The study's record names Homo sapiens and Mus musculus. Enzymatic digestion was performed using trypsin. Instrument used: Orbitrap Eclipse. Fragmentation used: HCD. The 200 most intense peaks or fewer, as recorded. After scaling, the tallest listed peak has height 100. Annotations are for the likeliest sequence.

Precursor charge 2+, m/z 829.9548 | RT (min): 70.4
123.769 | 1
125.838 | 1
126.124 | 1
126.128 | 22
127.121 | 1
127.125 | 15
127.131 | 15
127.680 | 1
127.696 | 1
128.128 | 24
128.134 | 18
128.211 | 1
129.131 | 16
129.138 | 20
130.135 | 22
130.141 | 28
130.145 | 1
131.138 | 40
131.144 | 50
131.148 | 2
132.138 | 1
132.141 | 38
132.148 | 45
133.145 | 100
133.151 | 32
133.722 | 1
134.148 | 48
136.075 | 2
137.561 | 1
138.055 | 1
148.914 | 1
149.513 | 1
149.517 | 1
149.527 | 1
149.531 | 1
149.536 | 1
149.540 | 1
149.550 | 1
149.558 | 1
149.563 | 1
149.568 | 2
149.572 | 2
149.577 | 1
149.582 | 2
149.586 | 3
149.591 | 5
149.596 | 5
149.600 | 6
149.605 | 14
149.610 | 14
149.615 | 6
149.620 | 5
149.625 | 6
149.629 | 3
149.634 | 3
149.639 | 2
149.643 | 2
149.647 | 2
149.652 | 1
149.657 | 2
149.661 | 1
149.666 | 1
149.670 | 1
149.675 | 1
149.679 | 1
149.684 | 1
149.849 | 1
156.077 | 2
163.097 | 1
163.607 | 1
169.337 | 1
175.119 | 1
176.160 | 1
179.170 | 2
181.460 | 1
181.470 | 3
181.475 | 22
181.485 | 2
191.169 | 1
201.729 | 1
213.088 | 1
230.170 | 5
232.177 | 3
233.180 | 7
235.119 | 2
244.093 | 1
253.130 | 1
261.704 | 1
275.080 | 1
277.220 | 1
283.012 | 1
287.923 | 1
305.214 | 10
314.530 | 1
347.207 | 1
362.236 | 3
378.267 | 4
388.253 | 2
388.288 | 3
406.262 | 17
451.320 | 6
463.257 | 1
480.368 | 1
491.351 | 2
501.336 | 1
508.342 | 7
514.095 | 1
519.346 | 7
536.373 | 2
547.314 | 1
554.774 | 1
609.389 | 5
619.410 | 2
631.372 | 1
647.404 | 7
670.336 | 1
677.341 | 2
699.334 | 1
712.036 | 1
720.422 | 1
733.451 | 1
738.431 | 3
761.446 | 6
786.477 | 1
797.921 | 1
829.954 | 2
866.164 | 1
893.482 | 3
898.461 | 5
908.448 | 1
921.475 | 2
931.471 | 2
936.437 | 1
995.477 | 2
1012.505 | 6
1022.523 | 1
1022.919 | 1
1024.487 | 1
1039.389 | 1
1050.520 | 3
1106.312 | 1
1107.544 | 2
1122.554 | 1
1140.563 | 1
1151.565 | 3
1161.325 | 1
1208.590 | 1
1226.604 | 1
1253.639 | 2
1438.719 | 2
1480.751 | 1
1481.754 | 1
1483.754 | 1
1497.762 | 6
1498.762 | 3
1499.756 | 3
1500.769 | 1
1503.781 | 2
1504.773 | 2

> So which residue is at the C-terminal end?
It is lysine (K).

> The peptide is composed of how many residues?
The peptide is 9 residues long.

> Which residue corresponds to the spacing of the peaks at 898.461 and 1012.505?
A residue mass of 114.043, that of asparagine (N), matches the observed gap of 114.044.

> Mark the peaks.
mz,ion
133.15,tag reporter
131.14,tag reporter
134.15,tag reporter
132.15,tag reporter
131.14,tag reporter
132.14,tag reporter
133.15,tag reporter
130.14,tag reporter
128.13,tag reporter
130.14,tag reporter
126.13,tag reporter
129.14,tag reporter
128.13,tag reporter
406.26,b1
129.13,tag reporter
127.13,tag reporter
127.13,tag reporter
305.21,cleaved tag
508.34,y2
647.40,b3
519.35,b2
1012.51,y6
761.45,b4
451.32,y1
609.39,y3
898.46,y5
378.27,a1
1050.52,b6
1151.57,b7
893.48,a5
738.43,y4
491.35,a2
829.95,prec^2
619.41,a3
921.48,b5
1253.64,y8
995.48,y6-17
131.15,tag reporter
1022.52,a6
126.12,tag reporter
501.34,b2-18
720.42,y4-18
1140.56,y7
127.12,tag reporter
1208.59,b8
132.14,tag reporter
733.45,a4
1122.55,y7-18
130.15,tag reporter

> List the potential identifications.
[TMTpro]-TLQNC[Carbamidomethyl]ETGK[TMTpro]
Estimated confidence: 0.99
Runners-up: nothing close

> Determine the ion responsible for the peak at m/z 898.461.
m/z 898.461 is due to y5, that is, the last 5 residues (CETGK), charge 1+.

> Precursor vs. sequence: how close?
-0.2 ppm, based on a calculated m/z of 829.9550.

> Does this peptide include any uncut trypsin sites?
Zero.